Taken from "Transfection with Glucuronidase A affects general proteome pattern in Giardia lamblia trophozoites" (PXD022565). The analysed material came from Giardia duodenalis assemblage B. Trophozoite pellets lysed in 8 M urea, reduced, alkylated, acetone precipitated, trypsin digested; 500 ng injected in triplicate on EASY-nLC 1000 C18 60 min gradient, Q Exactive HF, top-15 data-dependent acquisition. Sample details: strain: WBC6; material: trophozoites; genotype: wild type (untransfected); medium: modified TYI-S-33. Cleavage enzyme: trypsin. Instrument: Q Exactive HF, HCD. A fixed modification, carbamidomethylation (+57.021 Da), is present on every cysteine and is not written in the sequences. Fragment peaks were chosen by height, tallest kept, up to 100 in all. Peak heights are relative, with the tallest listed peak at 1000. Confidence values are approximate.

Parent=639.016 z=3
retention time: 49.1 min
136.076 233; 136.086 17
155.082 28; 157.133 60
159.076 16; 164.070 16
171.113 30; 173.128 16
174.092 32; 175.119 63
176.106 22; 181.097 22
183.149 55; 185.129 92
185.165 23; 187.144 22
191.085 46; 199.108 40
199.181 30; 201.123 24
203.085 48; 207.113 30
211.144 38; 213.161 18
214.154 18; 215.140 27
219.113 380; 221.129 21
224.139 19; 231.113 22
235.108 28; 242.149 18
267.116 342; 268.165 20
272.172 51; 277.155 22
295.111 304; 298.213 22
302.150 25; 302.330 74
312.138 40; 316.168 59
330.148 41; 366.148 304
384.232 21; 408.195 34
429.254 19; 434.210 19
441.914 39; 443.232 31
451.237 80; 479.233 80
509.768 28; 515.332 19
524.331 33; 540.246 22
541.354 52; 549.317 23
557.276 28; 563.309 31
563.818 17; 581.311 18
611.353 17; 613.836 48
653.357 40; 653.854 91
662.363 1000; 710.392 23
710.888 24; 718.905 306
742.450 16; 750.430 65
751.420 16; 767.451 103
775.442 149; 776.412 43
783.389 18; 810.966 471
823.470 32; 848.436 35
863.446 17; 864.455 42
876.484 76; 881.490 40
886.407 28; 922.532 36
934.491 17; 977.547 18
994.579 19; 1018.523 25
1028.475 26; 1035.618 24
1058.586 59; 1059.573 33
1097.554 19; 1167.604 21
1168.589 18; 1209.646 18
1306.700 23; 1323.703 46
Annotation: y1 at 175.119, y2 at 272.172, y4 at 541.354, y6 at 767.451, y6^2 at 384.232, y7 at 881.490, y8 at 994.579, y9^2 at 563.309, y10^2 at 613.836, y11^2 at 662.363, y12^2 at 718.905, y13^2 at 775.442, y14^2 at 810.966, y15^2 at 876.484, b2 at 295.111, b3 at 366.148, b4 at 479.233, y4-NH3 at 524.331, y6-NH3 at 750.430, y8-NH3 at 977.547, y10-NH3 at 1209.646, y11-NH3 at 1306.700, y11-H2O^2 at 653.357, y11-NH3^2 at 653.854, y12-NH3^2 at 710.392, a2 at 267.116, a4 at 451.237, internal-AI-CO at 157.133, internal-PT-CO at 171.113, internal-PT-H2O at 181.097, internal-IP-CO at 183.149, internal-AI at 185.129, internal-PT at 199.108, internal-MA at 203.085, internal-IP at 211.144, internal-AII at 298.213, internal-PTM-H2O at 312.138, internal-MAI at 316.168, internal-PTM at 330.148, internal-MAII at 429.254, internal-IPTM at 443.232, internal-PTMLN at 557.276, Imm-Y at 136.076, y12-NH3^2 iso1 at 710.888
Peptide: YMAIIPTMLNPEIRPR
Confidence: firm, 99%
Modified residues: none
Molecular formula: C86H143N23O22S2
Measured neutral mass: 1914.026 Da